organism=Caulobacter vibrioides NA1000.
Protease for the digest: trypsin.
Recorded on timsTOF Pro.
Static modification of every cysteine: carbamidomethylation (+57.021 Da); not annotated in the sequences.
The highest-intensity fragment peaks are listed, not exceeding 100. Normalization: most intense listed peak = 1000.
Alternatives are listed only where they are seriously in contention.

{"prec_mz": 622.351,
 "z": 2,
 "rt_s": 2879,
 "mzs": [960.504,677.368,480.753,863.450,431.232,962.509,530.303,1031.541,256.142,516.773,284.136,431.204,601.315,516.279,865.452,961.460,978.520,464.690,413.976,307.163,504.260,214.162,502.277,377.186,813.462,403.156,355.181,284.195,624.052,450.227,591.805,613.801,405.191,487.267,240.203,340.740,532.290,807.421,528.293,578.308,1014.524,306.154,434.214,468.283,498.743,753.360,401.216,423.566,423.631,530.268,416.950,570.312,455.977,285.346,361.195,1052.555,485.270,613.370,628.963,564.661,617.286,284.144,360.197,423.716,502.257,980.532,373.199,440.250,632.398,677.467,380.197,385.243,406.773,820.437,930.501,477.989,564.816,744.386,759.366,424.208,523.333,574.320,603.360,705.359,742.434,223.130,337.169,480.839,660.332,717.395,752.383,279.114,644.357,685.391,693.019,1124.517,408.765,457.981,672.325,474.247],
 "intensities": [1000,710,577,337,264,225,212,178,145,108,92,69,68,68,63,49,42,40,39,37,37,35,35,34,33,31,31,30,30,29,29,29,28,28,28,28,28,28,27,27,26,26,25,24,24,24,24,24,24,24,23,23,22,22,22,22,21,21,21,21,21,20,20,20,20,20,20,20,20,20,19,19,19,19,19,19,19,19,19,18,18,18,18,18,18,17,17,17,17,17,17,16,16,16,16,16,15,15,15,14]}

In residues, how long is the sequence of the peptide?
It contains 11 residues.

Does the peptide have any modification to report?
None.

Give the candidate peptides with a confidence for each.
VLAPWFVAANR (0.99)

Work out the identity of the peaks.
360.197 = y(3), 431.232 = y(4), 530.303 = y(5), 677.368 = y(6), 863.450 = y(7), 960.504 = y(8), 480.753 = y(8)++, 1031.541 = y(9), 516.279 = y(9)++, 284.195 = b(3), 813.462 = b(7), 423.716 = y(7)-NH3++, 1014.524 = y(9)-NH3, 1052.555 = b(10)-NH3, 256.142 = int(PW-CO), 284.136 = int(PW), 431.204 = int(PWF), 504.260 = int(WFVA)